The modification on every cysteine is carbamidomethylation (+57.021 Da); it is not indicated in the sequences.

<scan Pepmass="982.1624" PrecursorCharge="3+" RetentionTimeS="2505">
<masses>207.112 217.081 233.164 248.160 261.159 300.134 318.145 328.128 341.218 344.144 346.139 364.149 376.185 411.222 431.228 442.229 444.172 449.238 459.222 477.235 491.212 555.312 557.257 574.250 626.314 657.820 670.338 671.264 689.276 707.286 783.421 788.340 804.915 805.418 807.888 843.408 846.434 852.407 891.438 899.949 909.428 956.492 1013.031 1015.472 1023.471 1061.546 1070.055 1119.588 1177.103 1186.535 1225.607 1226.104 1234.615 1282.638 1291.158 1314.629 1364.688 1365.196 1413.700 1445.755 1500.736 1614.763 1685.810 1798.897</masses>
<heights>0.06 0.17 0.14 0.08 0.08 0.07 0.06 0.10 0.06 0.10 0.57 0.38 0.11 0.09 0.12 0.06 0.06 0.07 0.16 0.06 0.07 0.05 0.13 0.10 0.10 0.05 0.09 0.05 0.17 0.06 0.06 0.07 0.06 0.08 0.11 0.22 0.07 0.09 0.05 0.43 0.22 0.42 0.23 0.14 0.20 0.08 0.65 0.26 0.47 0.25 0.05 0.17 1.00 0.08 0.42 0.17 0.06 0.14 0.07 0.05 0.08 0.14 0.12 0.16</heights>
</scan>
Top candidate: ESFLDDVNLILANSVKYNGPESQYTK
Reliability: confident, 99%
PTMs: none
Precursor error: +5.2 ppm
Order taken from the database: E1-S2, P20-E21, S22-Q23, T25-K26
Annotation: 248.160 is y(2) | 411.222 is y(3) | 626.314 is y(5) | 852.407 is y(7) | 909.428 is y(8) | 1023.471 is y(9) | 1186.535 is y(10) | 1314.629 is y(11) | 657.820 is y(11)^2 | 1413.700 is y(12) | 1500.736 is y(13) | 1614.763 is y(14) | 807.888 is y(14)^2 | 1685.810 is y(15) | 843.408 is y(15)^2 | 1798.897 is y(16) | 899.949 is y(16)^2 | 956.492 is y(17)^2 | 1013.031 is y(18)^2 | 1070.055 is y(19)^2 | 1119.588 is y(20)^2 | 1177.103 is y(21)^2 | 1234.615 is y(22)^2 | 1291.158 is y(23)^2 | 1364.688 is y(24)^2 | 217.081 is b(2) | 364.149 is b(3) | 477.235 is b(4) | 707.286 is b(6) | 1061.546 is y(19)-NH3^2 | 1225.607 is y(22)-H2O^2 | 1226.104 is y(22)-NH3^2 | 1282.638 is y(23)-NH3^2 | 346.139 is b(3)-H2O | 459.222 is b(4)-H2O | 574.250 is b(5)-H2O | 689.276 is b(6)-H2O | 788.340 is b(7)-H2O | 1015.472 is b(9)-H2O | 449.238 is a(4) | 233.164 is int FL-CO | 261.159 is int FL | 341.218 is int NLI | 344.144 is int LDD | 376.185 is int FLD | 442.229 is int DVNL | 444.172 is int DDVN | 491.212 is int FLDD | 1365.196 is y(24)^2+i

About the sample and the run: Sample: Homo sapiens. Recorded for this sample: strain: HEK293T; material: cells. Digestion: trypsin. Fragmentation by HCD.